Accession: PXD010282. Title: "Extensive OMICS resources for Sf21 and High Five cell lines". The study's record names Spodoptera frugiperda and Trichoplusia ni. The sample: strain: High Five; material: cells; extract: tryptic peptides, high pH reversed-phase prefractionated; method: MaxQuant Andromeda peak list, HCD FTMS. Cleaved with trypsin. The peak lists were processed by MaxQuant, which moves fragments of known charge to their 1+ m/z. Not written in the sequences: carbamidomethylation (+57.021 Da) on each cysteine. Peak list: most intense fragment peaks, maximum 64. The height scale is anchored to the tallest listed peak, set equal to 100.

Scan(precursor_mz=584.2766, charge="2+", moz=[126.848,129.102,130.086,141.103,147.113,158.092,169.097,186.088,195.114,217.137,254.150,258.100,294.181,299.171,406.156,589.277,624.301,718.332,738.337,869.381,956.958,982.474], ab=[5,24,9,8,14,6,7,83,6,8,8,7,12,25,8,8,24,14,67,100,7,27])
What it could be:
1) ANIMNSQDFK [high, 99%]
Modified residues: none
Molecular formula: C49H78N14O17S
Mass error: -0.3 ppm
Intensity explained: 82%
Backbone bonds with an ion: 6 of 9
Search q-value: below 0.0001
Organism: Trichoplusia ni
Measured neutral mass: 1166.539 Da
Explained peaks: {"129.102": "y1-H2O+", "130.086": "y1-NH3+", "147.113": "y1+", "158.092": "a2+", "186.088": "b2+", "294.181": "y2+", "299.171": "b3+", "624.301": "y5+", "738.337": "y6+", "869.381": "y7+", "982.474": "y8+"}